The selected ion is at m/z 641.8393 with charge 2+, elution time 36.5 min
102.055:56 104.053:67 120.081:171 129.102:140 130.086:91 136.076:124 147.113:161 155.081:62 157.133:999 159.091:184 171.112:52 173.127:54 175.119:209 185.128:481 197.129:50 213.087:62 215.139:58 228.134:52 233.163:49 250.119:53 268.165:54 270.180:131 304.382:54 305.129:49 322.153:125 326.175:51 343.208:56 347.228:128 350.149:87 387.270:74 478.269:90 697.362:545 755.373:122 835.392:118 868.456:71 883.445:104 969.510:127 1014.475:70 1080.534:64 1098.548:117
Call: no confident match

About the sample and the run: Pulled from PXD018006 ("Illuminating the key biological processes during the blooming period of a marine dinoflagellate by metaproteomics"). Species sampled: Prorocentrum donghaiense. Experimental condition: material: cells (field phytoplankton); setting: coastal sea, dinoflagellate bloom area; extract: tryptic peptides, high-pH reversed-phase fraction. The proteins had been digested by trypsin. Instrument used: Q Exactive HF. Fragmentation used: HCD.